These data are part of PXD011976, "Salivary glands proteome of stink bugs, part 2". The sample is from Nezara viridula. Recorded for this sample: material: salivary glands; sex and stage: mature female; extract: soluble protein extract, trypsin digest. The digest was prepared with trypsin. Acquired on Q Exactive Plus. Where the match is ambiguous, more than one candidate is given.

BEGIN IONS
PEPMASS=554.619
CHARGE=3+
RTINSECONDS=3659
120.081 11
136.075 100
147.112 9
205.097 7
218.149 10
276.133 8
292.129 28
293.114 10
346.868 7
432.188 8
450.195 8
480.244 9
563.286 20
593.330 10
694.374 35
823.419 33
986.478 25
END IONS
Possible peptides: {"SSGFALIYETLDFAK": "99%"}
Theoretical neutral mass: 1660.8348 Da
Matched intensity: 98%
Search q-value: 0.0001
Protein: 40S ribosomal protein S24 (NEZAVI_LOCUS15581, A0A9P0HTF2)
Location: 70-84
Taxon: Nezara viridula
Precursor neutral mass: 1660.835 Da
Order not fixed by the main ion series: S1-A5, D12-F13
Ion assignments: immonium F at 120.081, immonium Y at 136.075, y1 at 147.112, internal-GF at 205.097, y2 at 218.149, internal-GFA at 276.133, internal-SGF at 292.129, internal-YE at 293.114, b5-H2O at 432.188, b5 at 450.195, y4 at 480.244, b6 at 563.286, y5 at 593.330, y6 at 694.374, y7 at 823.419, y8 at 986.478